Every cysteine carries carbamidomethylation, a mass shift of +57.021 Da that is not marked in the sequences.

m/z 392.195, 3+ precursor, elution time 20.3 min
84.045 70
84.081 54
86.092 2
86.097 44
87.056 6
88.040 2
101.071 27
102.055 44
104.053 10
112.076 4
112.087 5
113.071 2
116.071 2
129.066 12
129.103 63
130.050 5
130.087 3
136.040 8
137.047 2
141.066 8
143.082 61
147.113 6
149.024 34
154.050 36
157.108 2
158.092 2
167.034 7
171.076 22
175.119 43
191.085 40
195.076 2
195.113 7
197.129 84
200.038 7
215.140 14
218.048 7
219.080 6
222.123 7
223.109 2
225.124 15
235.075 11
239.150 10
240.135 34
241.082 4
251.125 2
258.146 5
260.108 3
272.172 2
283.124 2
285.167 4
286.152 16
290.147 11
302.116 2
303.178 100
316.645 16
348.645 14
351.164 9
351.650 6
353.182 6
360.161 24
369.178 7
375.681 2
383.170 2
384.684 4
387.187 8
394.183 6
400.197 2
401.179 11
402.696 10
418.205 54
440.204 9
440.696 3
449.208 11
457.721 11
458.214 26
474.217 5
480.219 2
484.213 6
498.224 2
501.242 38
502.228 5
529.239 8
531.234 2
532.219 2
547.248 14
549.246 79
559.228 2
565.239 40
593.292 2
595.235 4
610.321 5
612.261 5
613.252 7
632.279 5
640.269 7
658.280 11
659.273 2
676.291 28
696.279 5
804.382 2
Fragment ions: 84.05 (E-18 immonium) | 84.08 (K-17 immonium) | 86.10 (L/I immonium) | 88.04 (D immonium) | 101.07 (Q immonium) | 102.06 (a1) | 112.09 (R-17 immonium) | 157.11 (y1-18) | 158.09 (y1-17) | 175.12 (y1) | 215.14 (a2) | 225.12 (b2-18) | 285.17 (y2-18) | 286.15 (y2-17) | 303.18 (y2) | 353.18 (b3-18) | 369.18 (internal-KEE-18) | 387.19 (internal-KEE) | 394.18 (y6-17^2) | 400.20 (y3-18) | 401.18 (y3-17) | 402.70 (y6^2) | 418.21 (y3) | 457.72 (y7-18^2) | 458.21 (y7-17^2) | 529.24 (y4-18) | 547.25 (y4) | 610.32 (b5-18) | 658.28 (y5-18) | 676.29 (y5) | 804.38 (y6)
Sequence: ELQKEEDQR
Reliability: firm
Also possible: none in contention
Modifications: none; Elemental formula: C47H79N15O20; Theoretical neutral mass: 1173.5626 Da; Explained intensity: 43%; Bond coverage: 6 of 8; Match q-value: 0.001

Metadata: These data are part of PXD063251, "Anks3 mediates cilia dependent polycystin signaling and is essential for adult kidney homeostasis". Organism(s): Mus musculus. Experimental condition: strain: Pkd1 flox/flox; Pax8rtTA; TetOCre; material: primary kidney cell culture; extract: anti-Anks3 immunoprecipitate, 75 kDa gel band. Digestion enzyme: trypsin. Acquisition instrument: Q Exactive Plus.